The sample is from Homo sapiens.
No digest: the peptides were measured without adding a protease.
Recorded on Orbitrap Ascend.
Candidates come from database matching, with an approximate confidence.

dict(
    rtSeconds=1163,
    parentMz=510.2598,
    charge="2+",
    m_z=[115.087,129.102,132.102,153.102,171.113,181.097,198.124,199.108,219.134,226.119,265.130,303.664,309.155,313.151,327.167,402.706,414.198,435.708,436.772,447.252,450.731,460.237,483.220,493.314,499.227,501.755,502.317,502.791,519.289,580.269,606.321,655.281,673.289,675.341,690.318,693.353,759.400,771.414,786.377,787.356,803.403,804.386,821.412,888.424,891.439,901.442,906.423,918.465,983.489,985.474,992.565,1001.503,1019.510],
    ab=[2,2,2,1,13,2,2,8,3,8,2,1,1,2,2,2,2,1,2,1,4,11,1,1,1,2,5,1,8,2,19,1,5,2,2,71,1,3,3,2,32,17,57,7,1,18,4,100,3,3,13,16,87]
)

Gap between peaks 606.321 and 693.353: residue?
Subtraction gives 87.032, which matches the residue mass of serine (S) (87.032).

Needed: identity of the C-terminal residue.
Residue: leucine or isoleucine (L/I).

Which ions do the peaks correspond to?
132.102 y_1 +L; 219.134 y_2 +S; 519.289 y_5 +GRS; 606.321 y_6 +S; 303.664 y_6(2+); 693.353 y_7 +S; 821.412 y_8 +Q; 918.465 y_9 +P; 199.108 b_2 +TP; 327.167 b_3 +Q; 414.198 b_4 +S; 888.424 b_9; 675.341 y_7-H2O; 803.403 y_8-H2O; 804.386 y_8-NH3; 901.442 y_9-NH3; 450.731 y_9-H2O(2+); 181.097 b_2-H2O; 309.155 b_3-H2O; 483.220 b_5-H2O; 435.708 b_9-H2O(2+); 171.113 a_2; 1019.510 precursor; 198.124 internal PQ-CO; 226.119 internal PQ; 313.151 internal PQS

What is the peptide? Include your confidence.
TPQSSGRSSL
Posterior probability: 99%

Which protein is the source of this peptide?
Lebercilin (LCA5, Q86VQ0), residues 29 to 38.

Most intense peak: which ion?
mz=918.465; ion=y_9; description=the last 9 residues (PQSSGRSSL), charge 1+